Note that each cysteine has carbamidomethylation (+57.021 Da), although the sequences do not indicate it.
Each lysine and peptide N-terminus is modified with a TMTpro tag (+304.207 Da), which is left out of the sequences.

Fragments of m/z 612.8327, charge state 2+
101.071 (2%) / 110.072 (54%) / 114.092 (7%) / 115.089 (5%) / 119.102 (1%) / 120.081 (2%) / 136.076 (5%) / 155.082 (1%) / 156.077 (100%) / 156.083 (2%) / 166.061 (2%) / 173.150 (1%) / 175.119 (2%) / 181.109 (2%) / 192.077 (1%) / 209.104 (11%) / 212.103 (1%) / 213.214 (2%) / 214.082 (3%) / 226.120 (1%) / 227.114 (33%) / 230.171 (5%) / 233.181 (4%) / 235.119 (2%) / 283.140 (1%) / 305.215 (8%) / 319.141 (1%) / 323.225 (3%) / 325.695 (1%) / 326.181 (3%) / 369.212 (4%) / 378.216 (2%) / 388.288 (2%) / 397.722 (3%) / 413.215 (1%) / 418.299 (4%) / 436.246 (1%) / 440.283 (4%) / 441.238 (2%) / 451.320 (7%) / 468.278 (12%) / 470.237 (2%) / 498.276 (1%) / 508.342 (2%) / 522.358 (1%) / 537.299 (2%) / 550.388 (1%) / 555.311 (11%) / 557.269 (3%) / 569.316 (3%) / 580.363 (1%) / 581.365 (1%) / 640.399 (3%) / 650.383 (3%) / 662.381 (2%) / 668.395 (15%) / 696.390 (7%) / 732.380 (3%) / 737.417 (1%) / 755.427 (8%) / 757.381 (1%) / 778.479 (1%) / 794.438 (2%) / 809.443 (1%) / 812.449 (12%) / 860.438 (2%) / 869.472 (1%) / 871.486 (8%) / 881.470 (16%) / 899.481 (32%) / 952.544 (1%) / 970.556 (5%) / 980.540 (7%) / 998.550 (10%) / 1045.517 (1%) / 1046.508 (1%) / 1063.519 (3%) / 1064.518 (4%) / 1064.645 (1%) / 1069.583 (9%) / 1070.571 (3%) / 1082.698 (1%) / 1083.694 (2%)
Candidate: YSLSGSVAH, probability 99%
Modifications: only the fixed ones
Calculated mass: 1223.6471 Da
Mass error: +3.1 ppm
Explained intensity: 75%
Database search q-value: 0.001
Taxon: Homo sapiens
Cleavage: one end was not made by the enzyme
Annotated peaks:
156.08,y1
110.07,imm(H)
227.11,y2
899.48,b6
881.47,b6-H2O
668.40,b3
468.28,b1
812.45,b5
555.31,b2
209.10,y2-H2O
998.55,b7
1069.58,b8
305.22,tag ion
755.43,b4
871.49,a6
980.54,b7-H2O
970.56,a7
136.08,imm(Y)
440.28,a1
640.40,a3
557.27,y6
650.38,b3-H2O
326.18,y3
537.30,b2-H2O
794.44,b5-H2O
470.24,y5
757.38,y8
737.42,b4-H2O
413.22,y4

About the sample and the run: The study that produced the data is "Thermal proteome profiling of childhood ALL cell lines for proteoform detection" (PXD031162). The biological source of the sample is Homo sapiens. Thermal proteome profiling of 20 childhood B cell precursor acute lymphoblastic leukemia cell lines was used to detect functional proteoform groups from peptide melting curves and to link proteoform thermal stability to drug sensitivity. Each TMTpro 16-plex set combines eight heating temperatures (41–63 °C) of two cell lines and was deeply fractionated by HiRIEF before LC-MS/MS. The proteins were cleaved with trypsin. Precursors were fragmented using HCD; instrument: Q Exactive HF.